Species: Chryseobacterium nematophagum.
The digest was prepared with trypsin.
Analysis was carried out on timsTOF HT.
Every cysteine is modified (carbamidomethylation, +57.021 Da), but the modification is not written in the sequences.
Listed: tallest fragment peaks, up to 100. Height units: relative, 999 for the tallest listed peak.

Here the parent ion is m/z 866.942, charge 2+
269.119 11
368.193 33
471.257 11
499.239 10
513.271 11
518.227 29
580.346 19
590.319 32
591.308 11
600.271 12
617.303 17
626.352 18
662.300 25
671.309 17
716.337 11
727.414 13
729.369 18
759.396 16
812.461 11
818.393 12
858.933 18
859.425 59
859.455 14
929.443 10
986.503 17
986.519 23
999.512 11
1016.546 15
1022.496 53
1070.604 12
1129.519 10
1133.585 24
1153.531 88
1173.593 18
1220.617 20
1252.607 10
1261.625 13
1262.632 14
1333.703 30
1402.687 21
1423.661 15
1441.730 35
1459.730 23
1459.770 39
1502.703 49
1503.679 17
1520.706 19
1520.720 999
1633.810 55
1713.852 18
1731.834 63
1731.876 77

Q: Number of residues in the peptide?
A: Number of residues: 15.

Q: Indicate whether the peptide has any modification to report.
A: None.

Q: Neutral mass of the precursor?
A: 1731.869 Da, found by subtracting 1.00728 from the m/z and multiplying the difference by 2.

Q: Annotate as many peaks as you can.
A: 368.193 -> internal PGNV; 518.227 -> y(4); 580.346 -> b(6); 600.271 -> y(5)-NH3; 617.303 -> y(5); 662.300 -> internal PGNVMY; 859.425 -> y(7); 1022.496 -> y(8); 1153.531 -> y(9); 1252.607 -> y(10); 1423.661 -> y(12); 1502.703 -> y(13)-H2O; 1503.679 -> y(13)-NH3; 1520.720 -> y(13); 1633.810 -> y(14)

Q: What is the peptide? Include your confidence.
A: VLPGNVMYELVNNDR
Assignment confidence: almost certain, 99%

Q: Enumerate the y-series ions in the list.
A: y4, y5, y7, y8, y9, y10, y12, y13 and y14.

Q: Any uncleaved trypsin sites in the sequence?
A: Zero missed sites.

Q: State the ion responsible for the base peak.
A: Ion: y(13). m/z: 1520.720. Corresponds to the last 13 residues (PGNVMYELVNNDR), charge 1+.

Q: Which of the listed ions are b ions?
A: b6.